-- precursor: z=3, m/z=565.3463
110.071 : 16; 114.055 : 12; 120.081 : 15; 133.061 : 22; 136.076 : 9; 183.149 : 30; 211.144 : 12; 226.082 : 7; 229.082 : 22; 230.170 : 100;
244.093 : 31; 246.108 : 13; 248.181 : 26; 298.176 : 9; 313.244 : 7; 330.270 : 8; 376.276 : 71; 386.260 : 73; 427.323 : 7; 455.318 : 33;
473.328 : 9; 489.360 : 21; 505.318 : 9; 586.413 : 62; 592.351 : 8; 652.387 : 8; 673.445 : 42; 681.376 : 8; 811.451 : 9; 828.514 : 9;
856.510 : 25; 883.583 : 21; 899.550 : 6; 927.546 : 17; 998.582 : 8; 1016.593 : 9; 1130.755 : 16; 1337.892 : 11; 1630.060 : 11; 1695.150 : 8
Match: [+42.0106]-ADQPK[+229.1629]PISPLK[+229.1629]
Probability: 99%
Runners-up: none
Modified residues: acetylation on the N-terminus, a TMT 6/10/11-plex tag on K5 and a TMT 6/10/11-plex tag on K11 | Molecular formula: C72[13C]8H134N16[15N]2O21 | Calculated monoisotopic mass: 1693.0180 Da | Error: -0.5 ppm | Intensity explained: 45% | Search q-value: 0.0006 | Protein: Mitochondrial carnitine/acylcarnitine carrier protein (SLC25A20, O43772) | Protein positions: 2-12 | Precursor neutral mass: 1693.017 Da
Peaks accounted for:
376.276: y1
489.360: y2
586.413: y3
673.445: y4
883.583: y6
1337.892: y8
114.055: b1
229.082: b2
811.451: b5
298.176: int(PIS)
230.170: tag ion

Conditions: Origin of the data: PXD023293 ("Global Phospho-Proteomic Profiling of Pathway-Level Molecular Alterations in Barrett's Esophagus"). Taxonomy: Homo sapiens. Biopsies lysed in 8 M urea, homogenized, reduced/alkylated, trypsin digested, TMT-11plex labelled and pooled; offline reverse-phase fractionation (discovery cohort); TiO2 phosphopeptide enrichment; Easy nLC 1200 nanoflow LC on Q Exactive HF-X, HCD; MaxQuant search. Sample details: material: esophageal biopsy; multiplexed: Barrett's esophagus, paired adjacent normal and non-Barrett's control biopsies. Digestion enzyme: trypsin. Mass spectrometer used: Q Exactive HF-X. Peaks come from MaxQuant's processed lists, in which most multiply charged fragments are given as 1+.